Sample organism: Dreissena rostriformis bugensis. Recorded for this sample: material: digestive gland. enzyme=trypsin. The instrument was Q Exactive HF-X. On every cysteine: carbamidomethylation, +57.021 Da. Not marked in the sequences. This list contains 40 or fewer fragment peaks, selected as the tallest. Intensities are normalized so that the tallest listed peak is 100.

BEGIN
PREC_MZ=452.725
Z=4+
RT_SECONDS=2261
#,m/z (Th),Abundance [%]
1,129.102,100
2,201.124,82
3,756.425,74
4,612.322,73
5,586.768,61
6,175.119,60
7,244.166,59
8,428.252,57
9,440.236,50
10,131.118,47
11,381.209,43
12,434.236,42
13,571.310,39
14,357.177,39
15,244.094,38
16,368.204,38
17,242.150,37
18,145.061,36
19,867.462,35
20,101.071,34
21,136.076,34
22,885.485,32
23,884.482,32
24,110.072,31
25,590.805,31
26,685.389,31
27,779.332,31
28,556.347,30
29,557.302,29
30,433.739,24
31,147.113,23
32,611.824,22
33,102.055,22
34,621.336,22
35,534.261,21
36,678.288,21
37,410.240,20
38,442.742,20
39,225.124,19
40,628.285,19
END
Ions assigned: {"Imm-Q": 101.071, "Imm-E": 102.055, "Imm-H": 110.072, "y1": 175.119, "b3": 368.204, "y3": 440.236, "y8(2+)": 534.261, "b9(2+)": 586.768, "y9(2+)": 590.805, "b5": 628.285}
Putative peptide: RPNMELCRDPVQHR
Confidence: highly likely, 90%
Modifications: only the fixed ones; Chemical formula: C73H122N28O22S2; Calculated monoisotopic mass: 1806.8730 Da; Cleavages seen: 6 of 13; Measured neutral mass: 1806.871 Da; Residues whose order the peaks leave open: R1-N3, M4-E5, C7-D9, P10-V11, Q12-H13